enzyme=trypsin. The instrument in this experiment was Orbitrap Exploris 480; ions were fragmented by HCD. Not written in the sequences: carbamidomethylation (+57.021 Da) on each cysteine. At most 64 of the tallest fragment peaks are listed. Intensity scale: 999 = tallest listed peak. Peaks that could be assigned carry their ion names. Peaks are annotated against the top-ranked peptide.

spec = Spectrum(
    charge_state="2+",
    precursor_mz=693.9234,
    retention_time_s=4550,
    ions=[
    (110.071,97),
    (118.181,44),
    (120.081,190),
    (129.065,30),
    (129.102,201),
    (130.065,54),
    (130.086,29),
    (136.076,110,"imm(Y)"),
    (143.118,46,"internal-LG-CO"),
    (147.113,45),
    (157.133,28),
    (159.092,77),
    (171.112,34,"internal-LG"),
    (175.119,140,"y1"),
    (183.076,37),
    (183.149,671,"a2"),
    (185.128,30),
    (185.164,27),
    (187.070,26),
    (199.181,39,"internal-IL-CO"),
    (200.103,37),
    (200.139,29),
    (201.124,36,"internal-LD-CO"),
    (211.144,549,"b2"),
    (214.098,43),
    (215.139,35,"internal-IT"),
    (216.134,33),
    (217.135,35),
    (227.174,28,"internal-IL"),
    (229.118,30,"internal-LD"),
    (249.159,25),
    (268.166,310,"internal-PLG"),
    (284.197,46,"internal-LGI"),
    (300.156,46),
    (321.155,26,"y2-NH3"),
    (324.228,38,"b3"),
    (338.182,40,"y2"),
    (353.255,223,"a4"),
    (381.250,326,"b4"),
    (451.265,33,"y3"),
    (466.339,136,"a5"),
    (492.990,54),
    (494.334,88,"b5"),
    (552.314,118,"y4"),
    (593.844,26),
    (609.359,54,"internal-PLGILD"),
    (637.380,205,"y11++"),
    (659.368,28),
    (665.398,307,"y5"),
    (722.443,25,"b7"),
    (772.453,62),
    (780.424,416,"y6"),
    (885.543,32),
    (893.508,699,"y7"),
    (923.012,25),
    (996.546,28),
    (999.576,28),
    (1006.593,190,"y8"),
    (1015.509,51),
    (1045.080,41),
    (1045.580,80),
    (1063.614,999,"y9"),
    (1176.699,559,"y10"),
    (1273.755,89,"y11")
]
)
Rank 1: LPLGILDITLYR
Match confidence: 50%
Not ruled out: IPLGLLDITLYR - 50%
These differ only by I and L, which have the same mass.